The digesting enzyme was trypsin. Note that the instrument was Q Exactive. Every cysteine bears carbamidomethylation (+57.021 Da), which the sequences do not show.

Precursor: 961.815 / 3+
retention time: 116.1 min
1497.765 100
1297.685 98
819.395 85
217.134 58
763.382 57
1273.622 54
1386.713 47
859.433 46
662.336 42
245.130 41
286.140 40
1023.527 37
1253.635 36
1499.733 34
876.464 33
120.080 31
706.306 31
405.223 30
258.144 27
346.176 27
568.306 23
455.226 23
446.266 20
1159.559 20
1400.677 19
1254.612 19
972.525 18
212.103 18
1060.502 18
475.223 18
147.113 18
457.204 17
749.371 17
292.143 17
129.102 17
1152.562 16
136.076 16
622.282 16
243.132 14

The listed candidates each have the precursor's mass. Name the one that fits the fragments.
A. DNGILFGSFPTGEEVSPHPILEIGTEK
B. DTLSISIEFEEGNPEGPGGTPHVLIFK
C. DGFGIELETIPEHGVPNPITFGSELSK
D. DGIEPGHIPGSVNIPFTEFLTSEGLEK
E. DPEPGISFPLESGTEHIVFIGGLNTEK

Pick D, DGIEPGHIPGSVNIPFTEFLTSEGLEK.

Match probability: 99%
Labelled peaks:
* 147.113 = y1 +K
* 446.266 = y4 +GLE
* 662.336 = y6 +SE
* 763.382 = y7 +T
* 876.464 = y8 +L
* 1023.527 = y9 +F
* 1152.562 = y10 +E
* 1253.635 = y11 +T
* 1400.677 = y12 +F
* 1497.765 = y13 +P
* 749.371 = y13(2+)
* 286.140 = b3 +DGI
* 706.306 = b7
* 819.395 = b8 +I
* 1060.502 = b11 +PGS
* 1159.559 = b12 +V
* 1273.622 = b13 +N
* 1386.713 = b14 +I
* 129.102 = y1-H2O
* 859.433 = y8-NH3
* 258.144 = a3
* 217.134 = int. PF-CO
* 243.132 = int. IE
* 245.130 = int. PF
* 346.176 = int. PFT
* 405.223 = int. PGHI
* 455.226 = int. PGSVN
* 568.306 = int. PGSVNI
* 622.282 = int. PFTEF
* 120.080 = imm. F